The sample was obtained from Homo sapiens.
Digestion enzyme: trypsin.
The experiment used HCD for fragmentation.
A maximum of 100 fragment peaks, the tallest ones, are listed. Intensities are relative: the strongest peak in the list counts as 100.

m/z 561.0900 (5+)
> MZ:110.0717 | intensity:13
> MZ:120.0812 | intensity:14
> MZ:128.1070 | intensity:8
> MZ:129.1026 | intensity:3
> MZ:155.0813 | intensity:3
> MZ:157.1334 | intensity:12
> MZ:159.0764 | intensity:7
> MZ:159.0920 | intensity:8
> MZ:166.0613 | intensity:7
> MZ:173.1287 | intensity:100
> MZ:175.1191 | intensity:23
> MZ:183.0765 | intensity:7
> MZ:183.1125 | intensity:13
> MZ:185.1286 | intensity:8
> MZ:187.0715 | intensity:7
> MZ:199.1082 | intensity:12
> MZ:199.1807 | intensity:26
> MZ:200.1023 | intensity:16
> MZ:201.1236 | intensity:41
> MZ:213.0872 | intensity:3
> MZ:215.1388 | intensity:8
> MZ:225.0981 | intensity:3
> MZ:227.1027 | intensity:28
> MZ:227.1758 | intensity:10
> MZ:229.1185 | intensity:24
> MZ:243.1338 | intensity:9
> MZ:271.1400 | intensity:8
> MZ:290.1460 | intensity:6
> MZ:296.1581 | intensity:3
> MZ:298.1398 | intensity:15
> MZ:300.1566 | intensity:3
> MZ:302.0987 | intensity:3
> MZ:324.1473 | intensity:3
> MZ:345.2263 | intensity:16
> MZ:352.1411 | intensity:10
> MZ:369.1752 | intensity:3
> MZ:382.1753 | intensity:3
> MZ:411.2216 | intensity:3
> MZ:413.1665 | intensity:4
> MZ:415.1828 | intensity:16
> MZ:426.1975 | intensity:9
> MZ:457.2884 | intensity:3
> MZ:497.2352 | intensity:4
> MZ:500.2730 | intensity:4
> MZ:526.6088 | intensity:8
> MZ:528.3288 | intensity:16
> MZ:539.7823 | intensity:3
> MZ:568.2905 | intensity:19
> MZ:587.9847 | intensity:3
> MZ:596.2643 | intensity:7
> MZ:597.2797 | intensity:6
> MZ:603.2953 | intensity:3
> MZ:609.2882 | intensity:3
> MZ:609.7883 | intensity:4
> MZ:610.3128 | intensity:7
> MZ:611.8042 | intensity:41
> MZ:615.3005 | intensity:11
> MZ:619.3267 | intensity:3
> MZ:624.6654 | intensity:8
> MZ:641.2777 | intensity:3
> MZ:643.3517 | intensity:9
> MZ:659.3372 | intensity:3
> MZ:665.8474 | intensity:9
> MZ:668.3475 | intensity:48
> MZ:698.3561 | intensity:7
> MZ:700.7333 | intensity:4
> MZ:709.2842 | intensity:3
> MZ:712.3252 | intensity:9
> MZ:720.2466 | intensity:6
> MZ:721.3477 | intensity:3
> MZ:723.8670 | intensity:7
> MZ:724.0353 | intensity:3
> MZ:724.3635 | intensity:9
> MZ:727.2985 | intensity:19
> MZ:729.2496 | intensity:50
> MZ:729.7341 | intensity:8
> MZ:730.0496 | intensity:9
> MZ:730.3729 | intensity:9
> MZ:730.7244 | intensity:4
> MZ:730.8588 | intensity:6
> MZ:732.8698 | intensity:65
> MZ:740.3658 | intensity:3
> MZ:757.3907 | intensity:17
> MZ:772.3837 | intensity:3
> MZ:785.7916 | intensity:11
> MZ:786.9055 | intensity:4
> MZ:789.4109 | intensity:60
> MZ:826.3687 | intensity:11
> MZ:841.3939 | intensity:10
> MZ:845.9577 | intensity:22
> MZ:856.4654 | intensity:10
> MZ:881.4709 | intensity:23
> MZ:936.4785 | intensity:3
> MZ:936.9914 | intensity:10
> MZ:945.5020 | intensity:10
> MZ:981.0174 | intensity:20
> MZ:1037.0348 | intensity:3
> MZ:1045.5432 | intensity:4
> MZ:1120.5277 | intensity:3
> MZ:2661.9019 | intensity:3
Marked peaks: imm(H) at 110.07 | int. AL-CO at 157.13 | int. DA-CO at 159.08 | a2 at 173.13 | y1 at 175.12 | b2-H2O at 183.11 | int. AL at 185.13 | int. DA at 187.07 | int. PE-CO at 199.11 | int. IL-CO at 199.18 | int. AQ at 200.10 | b2 at 201.12 | int. DP at 213.09 | int. LE-CO at 215.14 | int. HS at 225.10 | int. PE at 227.10 | int. IL at 227.18 | int. LD at 229.12 | int. LE at 243.13 | int. AQA at 271.14 | int. PEA at 298.14 | int. LDA at 300.16 | int. DAD at 302.10 | y3 at 345.23 | b4-H2O at 411.22 | int. ADPE at 413.17 | int. LDAD at 415.18 | int. PEAQ at 426.20 | int. PEAQA at 497.24 | b5 at 500.27 | y14(3+) at 526.61 | y9(2+) at 539.78 | y10(2+) at 568.29 | y16(3+) at 587.98 | y11-NH3(2+) at 603.30 | y11(2+) at 611.80 | b6 at 615.30 | y12-H2O(2+) at 659.34 | y12(2+) at 668.35 | y6 at 698.36 | y13-H2O(2+) at 723.87 | y13-NH3(2+) at 724.36 | y13(2+) at 732.87 | y14(2+) at 789.41 | b8 at 841.39 | y15(2+) at 845.96 | y16(2+) at 881.47 | y17-NH3(2+) at 936.99 | y17(2+) at 945.50 | y18(2+) at 981.02 | y19-NH3(2+) at 1037.03 | y19(2+) at 1045.54
Sequences that fit:
1) SILDADPEAQALLEISGHSRHSEGLR	99%
Molecular formula: C118H193N37O42
Precursor error: +1.2 ppm
Precursor neutral mass: 2800.414 Da
Order taken from the database: S1-I2, L3-A5, H18-R20, H21-E23, G24-L25